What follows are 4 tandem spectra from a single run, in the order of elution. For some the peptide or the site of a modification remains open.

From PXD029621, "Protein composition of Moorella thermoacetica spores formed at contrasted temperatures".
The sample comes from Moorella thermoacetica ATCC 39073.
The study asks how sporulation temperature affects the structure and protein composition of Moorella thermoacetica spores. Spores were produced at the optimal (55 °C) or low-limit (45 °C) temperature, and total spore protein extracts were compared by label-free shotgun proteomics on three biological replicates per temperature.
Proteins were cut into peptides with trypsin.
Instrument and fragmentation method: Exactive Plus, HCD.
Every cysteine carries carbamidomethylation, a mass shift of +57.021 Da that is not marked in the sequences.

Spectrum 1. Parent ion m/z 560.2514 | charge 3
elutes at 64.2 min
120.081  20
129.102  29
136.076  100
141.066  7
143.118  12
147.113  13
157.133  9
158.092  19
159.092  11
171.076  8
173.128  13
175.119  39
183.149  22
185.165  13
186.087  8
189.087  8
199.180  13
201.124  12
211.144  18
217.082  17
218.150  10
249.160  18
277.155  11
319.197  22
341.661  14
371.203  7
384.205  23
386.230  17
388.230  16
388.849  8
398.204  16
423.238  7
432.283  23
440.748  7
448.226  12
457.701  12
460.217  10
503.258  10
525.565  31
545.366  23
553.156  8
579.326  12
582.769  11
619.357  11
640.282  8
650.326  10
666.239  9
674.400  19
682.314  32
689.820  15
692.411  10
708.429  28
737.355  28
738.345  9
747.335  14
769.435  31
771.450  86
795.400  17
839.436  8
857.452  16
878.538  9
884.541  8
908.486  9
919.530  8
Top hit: NADVDLYISFDNVR with a calcium ion in place of two protons (+37.947 Da); the site is not settled
Confidence: strong, 90%
Observed mass: 1677.732 Da
Annotated peaks: 175.119 is y1; 388.230 is y3; 503.258 is y4; 650.326 is y5; 737.355 is y6; 640.282 is y10(2+); 689.820 is y11(2+); 460.217 is y11(3+); 747.335 is y12(2+); 186.087 is b2; 553.156 is b5; 666.239 is b6; 371.203 is y3-NH3; 158.092 is a2; 120.081 is immonium F; 136.076 is immonium Y

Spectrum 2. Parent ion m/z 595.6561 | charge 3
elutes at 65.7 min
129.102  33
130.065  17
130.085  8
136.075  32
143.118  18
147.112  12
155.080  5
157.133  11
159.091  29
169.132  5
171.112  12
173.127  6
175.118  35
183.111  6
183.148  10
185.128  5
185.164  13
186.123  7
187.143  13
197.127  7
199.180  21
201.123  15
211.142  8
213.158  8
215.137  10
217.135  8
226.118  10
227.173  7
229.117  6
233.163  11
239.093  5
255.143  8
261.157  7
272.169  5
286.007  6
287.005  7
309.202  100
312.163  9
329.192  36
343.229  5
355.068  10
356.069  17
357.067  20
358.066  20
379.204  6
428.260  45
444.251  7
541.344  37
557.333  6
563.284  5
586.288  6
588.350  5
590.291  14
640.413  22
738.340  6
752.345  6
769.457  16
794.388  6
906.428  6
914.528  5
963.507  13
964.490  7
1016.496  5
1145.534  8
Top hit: GKLEDLTGW(ox)EVIVGPR
Confidence: moderate, 65%
Observed mass: 1783.946 Da
Annotated peaks: 175.118 is y1; 272.169 is y2; 329.192 is y3; 428.260 is y4; 541.344 is y5; 640.413 is y6; 769.457 is y7; 186.123 is b2; 379.204 is b7(2+); 1016.496 is b9; 1145.534 is b10; 255.143 is y2-NH3; 312.163 is y3-NH3; 159.091 is immonium W

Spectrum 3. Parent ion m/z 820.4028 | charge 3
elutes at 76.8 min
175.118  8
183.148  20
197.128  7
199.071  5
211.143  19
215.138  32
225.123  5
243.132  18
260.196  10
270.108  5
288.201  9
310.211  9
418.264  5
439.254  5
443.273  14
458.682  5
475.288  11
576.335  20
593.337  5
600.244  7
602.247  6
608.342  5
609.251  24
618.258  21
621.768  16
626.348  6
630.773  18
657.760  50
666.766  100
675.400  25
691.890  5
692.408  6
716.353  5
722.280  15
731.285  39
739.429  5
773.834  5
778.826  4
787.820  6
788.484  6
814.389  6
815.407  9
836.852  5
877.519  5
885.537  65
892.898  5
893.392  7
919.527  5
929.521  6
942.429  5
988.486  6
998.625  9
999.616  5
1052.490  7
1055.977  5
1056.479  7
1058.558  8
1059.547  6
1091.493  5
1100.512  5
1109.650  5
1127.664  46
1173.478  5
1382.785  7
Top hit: ELLTEYEFPGDEIPIVTGSALK with a calcium ion in place of two protons (+37.947 Da); the site is not settled
Confidence: strong, 90%
Observed mass: 2458.187 Da
Annotated peaks: 260.196 is y2; 418.264 is y4; 475.288 is y5; 576.335 is y6; 675.400 is y7; 788.484 is y8; 885.537 is y9; 443.273 is y9(2+); 998.625 is y10; 1127.664 is y11; 1052.490 is y19(2+); 243.132 is b2; 1109.650 is y11-H2O; 1100.512 is y20-NH3(2+); 225.123 is b2-H2O; 439.254 is b4-H2O; 215.138 is a2; 814.389 is precursor-H2O(3+); 270.108 is internal PGD; 310.211 is internal PIV

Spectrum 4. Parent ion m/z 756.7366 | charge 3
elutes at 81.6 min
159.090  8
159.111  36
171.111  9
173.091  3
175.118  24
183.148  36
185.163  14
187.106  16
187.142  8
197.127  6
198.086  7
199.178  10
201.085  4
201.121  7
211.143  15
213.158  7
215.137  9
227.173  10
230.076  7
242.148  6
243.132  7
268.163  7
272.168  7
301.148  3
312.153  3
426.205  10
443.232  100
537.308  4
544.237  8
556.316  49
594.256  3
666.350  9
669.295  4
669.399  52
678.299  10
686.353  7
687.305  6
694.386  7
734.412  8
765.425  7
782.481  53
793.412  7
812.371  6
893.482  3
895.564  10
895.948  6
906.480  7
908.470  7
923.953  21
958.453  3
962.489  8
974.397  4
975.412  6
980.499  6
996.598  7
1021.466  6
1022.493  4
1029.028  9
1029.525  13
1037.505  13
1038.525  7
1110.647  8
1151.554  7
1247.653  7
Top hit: SVNN(deam)GATAEELANTLLLLPGNR
Confidence: strong, 85%
Matched intensity: 63% | Observed mass: 2267.188 Da
Annotated peaks: 175.118 is y1; 443.232 is y4; 556.316 is y5; 669.399 is y6; 782.481 is y7; 895.564 is y8; 1110.647 is y10; 187.106 is b2; 301.148 is b3; 544.237 is b6; 974.397 is b10; 426.205 is y4-NH3; 159.111 is a2; 173.091 is internal AT; 183.148 is internal LP-CO; 187.142 is internal TL-CO; 197.127 is internal TL-H2O; 199.178 is internal LL-CO; 201.085 is internal AE; 211.143 is internal LP; 215.137 is internal TL; 227.173 is internal LL; 230.076 is internal NN(deam); 243.132 is internal EL; 268.163 is internal LPG